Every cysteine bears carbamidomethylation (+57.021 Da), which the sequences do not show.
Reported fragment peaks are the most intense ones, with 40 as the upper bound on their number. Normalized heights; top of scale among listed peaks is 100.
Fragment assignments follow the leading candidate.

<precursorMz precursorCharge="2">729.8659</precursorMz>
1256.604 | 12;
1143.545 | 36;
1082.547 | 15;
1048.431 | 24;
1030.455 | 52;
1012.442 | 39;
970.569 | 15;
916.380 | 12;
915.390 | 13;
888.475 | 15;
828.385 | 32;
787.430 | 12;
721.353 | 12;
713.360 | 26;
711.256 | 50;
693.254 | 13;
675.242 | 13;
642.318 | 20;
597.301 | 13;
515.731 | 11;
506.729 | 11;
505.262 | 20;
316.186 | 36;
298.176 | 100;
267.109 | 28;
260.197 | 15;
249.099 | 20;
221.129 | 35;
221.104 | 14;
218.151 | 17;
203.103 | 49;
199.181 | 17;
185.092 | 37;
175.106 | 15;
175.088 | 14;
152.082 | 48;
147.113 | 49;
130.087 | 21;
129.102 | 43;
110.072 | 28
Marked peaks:
| m/z | ion |
|---|---|
| 147.113 | y(1) +K |
| 218.151 | y(2) +A |
| 505.262 | y(5) +TGE |
| 642.318 | y(6) +H |
| 713.360 | y(7) +A |
| 828.385 | y(8) +D |
| 1030.455 | y(9) +W(+15.99) |
| 515.731 | y(9)²⁺ |
| 1143.545 | y(10) +I |
| 203.103 | b(2) +TT |
| 316.186 | b(3) +I |
| 129.102 | y(1)-H2O |
| 130.087 | y(1)-NH3 |
| 1012.442 | y(9)-H2O |
| 506.729 | y(9)-H2O²⁺ |
| 185.092 | b(2)-H2O |
| 298.176 | b(3)-H2O |
| 175.106 | a(2) |
| 721.353 | precursor-NH3²⁺ |
| 110.072 | immonium H |
Rank 1: TTIIW(+15.99)DAHTGEAK [0.90]
Chemical formula: C64H99N17O22 | Calculated mass: 1457.7151 Da | Precursor mass error: +1.5 ppm | Share of listed intensity explained: 62% | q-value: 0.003 | Precursor neutral mass: 1457.717 Da | Order taken from the database: T9-E11

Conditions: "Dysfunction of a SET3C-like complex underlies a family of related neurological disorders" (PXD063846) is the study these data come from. The material is from Mus musculus. Experimental condition: strain: Flp-In T-REx 293; material: cells; genotype: TBLR1 knockout; treatment: bait: wild-type TBLR1-mCherry. Digest: trypsin. Fragmented by HCD.